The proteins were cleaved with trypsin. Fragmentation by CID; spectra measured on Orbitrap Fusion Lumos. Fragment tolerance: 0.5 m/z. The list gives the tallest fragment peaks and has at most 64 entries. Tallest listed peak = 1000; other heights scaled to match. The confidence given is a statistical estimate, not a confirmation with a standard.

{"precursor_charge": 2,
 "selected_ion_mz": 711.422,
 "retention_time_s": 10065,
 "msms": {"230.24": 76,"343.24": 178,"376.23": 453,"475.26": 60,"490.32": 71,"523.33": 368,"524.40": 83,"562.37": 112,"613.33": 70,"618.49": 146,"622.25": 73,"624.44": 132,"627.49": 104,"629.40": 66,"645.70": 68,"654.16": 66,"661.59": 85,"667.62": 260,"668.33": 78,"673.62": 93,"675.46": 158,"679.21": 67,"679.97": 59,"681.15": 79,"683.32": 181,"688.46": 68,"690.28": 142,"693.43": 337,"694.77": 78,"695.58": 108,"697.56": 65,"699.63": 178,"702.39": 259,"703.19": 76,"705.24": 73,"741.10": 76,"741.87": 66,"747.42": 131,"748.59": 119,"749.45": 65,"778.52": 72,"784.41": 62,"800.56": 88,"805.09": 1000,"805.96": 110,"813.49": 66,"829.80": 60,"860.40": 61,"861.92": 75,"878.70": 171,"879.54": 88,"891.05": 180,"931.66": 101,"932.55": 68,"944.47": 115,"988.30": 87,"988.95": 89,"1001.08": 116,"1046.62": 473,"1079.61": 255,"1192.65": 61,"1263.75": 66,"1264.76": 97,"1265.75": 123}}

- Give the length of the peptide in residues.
  The peptide has 8 residues.

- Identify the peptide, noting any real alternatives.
  [+229.1629]-IFQELADK[+229.1629]
Estimated probability: 0.99

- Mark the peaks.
  b7 = 1046.62, y1 = 376.23, prec-H2O(2+) = 702.39, y7 = 1079.61, b1 = 343.24, y4 = 675.46, b3 = 618.49, b4 = 747.42, y3 = 562.37, b6 = 931.66, b2 = 490.32, b5 = 860.40

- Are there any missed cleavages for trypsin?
  Missed cleavages: none.

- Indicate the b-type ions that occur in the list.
  b1, b2, b3, b4, b5, b6 and b7.